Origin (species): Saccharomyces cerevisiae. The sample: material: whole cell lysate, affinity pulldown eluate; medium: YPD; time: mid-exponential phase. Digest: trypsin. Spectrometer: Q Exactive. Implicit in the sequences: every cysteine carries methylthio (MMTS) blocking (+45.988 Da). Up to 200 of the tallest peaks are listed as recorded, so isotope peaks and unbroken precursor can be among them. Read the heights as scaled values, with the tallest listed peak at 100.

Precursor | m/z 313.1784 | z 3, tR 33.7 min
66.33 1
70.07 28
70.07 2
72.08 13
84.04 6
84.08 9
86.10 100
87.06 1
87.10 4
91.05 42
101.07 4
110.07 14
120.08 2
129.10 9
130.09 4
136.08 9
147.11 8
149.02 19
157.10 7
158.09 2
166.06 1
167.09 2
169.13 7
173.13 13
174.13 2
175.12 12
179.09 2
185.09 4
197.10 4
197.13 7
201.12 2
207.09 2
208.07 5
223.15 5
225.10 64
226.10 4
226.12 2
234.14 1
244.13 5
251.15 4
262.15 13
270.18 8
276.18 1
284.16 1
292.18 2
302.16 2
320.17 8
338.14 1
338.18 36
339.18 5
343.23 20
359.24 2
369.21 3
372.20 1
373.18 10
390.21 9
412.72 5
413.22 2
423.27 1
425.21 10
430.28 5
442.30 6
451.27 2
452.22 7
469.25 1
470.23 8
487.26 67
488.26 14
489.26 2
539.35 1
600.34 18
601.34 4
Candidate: LSHIPQSR
Probability: 99%
Chemical formula: C40H68N14O12; Calculated monoisotopic mass: 936.5141 Da; Error: -0.8 ppm; Explained intensity: 69%; Backbone bonds with an ion: 7 of 7; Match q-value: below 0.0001; From protein: Uncharacterized protein YOL098C (YOL098C, Q12496); Residues: 254-261; Taxon: Saccharomyces cerevisiae; Precursor neutral mass: 936.513 Da; Order not shown by the fragments: none
Marked peaks: 70.07 Imm-P; 84.04 Imm-Q-17; 86.10 Imm-L/I; 87.10 Imm-L/I isotope; 101.07 Imm-Q; 110.07 Imm-H; 158.09 y1-17; 173.13 a2; 174.13 a2 isotope; 175.12 y1; 197.10 int(SH-28); 201.12 b2; 207.09 int(SH-18); 223.15 int(HI-28); 225.10 int(SH); 226.10 int(SH) isotope; 226.12 int(PQ); 244.13 y4^2+; 251.15 int(HI); 262.15 y2; 320.17 b3-18; 338.18 b3; 339.18 b3 isotope; 369.21 y6^2+; 372.20 y3-18; 373.18 y3-17; 390.21 y3; 412.72 y7^2+; 413.22 y7^2+ isotope; 423.27 a4; 451.27 b4; 469.25 y4-18; 470.23 y4-17; 487.26 y4; 488.26 y4 isotope; 489.26 y4 2nd isotope; 600.34 y5; 601.34 y5 isotope